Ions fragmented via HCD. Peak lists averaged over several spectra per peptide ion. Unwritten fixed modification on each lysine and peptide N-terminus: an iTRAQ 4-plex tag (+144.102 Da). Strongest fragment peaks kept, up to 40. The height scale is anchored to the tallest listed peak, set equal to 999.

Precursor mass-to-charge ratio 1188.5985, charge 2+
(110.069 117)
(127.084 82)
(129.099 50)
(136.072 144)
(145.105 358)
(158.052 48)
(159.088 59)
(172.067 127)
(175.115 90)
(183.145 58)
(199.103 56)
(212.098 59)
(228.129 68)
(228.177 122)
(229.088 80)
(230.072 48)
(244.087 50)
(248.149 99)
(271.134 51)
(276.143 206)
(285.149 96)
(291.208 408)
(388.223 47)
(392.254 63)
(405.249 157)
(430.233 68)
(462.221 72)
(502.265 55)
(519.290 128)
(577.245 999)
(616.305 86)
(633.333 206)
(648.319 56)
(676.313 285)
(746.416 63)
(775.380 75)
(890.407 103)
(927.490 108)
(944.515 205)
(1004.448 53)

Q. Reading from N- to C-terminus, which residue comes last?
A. Lysine [K].

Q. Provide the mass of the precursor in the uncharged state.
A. Take the m/z, subtract 1.00728, multiply what remains by 2, and you get 2375.182 Da.

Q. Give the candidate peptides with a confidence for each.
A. MWDVVDNWLEPTINNNK, 99%

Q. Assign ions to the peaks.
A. 291.208 -> y_1 | 405.249 -> y_2 | 519.290 -> y_3 | 633.333 -> y_4 | 746.416 -> y_5 | 944.515 -> y_7 | 276.143 -> b_1 | 462.221 -> b_2 | 577.245 -> b_3 | 676.313 -> b_4 | 775.380 -> b_5 | 890.407 -> b_6 | 1004.448 -> b_7 | 388.223 -> y_2-NH3 | 502.265 -> y_3-NH3 | 616.305 -> y_4-NH3 | 927.490 -> y_7-NH3 | 248.149 -> a_1 | 648.319 -> a_4 | 199.103 -> internal PT | 228.129 -> internal IN | 229.088 -> internal NN | 230.072 -> internal DN | 159.088 -> imm. W | 145.105 -> cleaved tag

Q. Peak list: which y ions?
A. y1, y2, y3, y4, y5 and y7.